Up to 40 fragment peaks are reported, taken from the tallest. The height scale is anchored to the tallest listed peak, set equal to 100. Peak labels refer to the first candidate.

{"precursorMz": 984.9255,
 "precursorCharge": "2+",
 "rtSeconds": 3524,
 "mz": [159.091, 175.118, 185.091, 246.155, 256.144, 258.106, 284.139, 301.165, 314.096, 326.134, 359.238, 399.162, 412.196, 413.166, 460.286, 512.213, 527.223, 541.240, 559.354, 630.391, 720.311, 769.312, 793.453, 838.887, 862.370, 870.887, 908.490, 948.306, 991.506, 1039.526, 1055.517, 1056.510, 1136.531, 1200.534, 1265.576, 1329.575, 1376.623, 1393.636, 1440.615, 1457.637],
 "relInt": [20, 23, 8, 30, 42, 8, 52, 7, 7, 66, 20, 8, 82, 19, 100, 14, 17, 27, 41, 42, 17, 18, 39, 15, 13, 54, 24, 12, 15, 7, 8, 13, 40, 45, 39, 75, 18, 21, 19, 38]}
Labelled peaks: 175.118 = y1 +R, 246.155 = y2 +A, 359.238 = y3 +L, 460.286 = y4 +T, 559.354 = y5 +V, 630.391 = y6 +A, 793.453 = y7 +Y, 1039.526 = y9 +MD, 720.311 = y12-NH3^2+, 399.162 = int(DPW), 412.196 = int(PWQ), 527.223 = int(DPWQ), 541.240 = int(PWQE), 159.091 = imm W
Candidates:
#1 [+43.0058]-ADPWQEC[+57.0215]MDYAVTLAR: 99%
Molecular formula: C84H125N23O28S2; Calculated monoisotopic mass: 1967.8506 Da; Bonds covered: 8 of 15; From protein: Inositol monophosphatase 1 (IMPA1, P29218); Position in protein: 2-17; Order not shown by the fragments: A1-C7, M8-D9

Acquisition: Derived from Homo sapiens. enzyme=trypsin. Fragmentation technique: HCD.